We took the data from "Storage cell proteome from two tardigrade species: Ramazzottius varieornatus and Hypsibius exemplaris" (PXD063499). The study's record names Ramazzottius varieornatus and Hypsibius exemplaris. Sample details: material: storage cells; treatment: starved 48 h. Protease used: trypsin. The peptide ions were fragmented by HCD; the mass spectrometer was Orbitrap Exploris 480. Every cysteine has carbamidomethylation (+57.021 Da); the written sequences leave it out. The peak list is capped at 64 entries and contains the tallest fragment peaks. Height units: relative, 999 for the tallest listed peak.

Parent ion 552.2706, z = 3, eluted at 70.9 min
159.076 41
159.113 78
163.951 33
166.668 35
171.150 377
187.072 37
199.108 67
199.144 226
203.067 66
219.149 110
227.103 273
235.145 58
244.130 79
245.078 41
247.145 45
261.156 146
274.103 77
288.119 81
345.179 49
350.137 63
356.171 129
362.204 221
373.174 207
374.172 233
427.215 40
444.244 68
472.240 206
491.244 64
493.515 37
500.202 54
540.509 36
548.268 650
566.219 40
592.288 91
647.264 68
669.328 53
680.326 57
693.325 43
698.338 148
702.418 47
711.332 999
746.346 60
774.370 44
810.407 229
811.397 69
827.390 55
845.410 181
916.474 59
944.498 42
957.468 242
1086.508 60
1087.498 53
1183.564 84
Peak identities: 261.16 y2 +NK; 362.20 y3 +T; 491.24 y4 +E; 548.27 y5 +G; 711.33 y6 +Y; 356.17 y6++; 810.41 y7 +V; 957.47 y8 +F; 1086.51 y9 +E; 1183.56 y10 +P; 592.29 y10++; 199.14 b2 +VV; 472.24 b5 +SDA; 698.34 b7 +PE; 845.41 b8 +F; 244.13 y2-NH3; 345.18 y3-NH3; 693.33 y6-H2O; 680.33 b7-H2O; 827.39 b8-H2O; 171.15 a2; 444.24 a5; 159.08 int. DA-CO; 187.07 int. DA; 199.11 int. PE-CO; 203.07 int. SD; 219.15 int. FV-CO; 227.10 int. PE; 247.15 int. FV; 274.10 int. SDA; 288.12 int. GET; 350.14 int. YGE; 373.17 int. VSDA; 374.17 int. PEF
Best match: VVSDAPEFVYGETNK
Posterior probability: 99%
Calculated mass: 1653.7886 Da
Explained intensity: 86%
Protein: Elongation factor 1-gamma (RvY_09564-1, A0A1D1VEB3)
Position in protein: 32-46
Order not fixed by the main ion series: S3-A5, N14-K15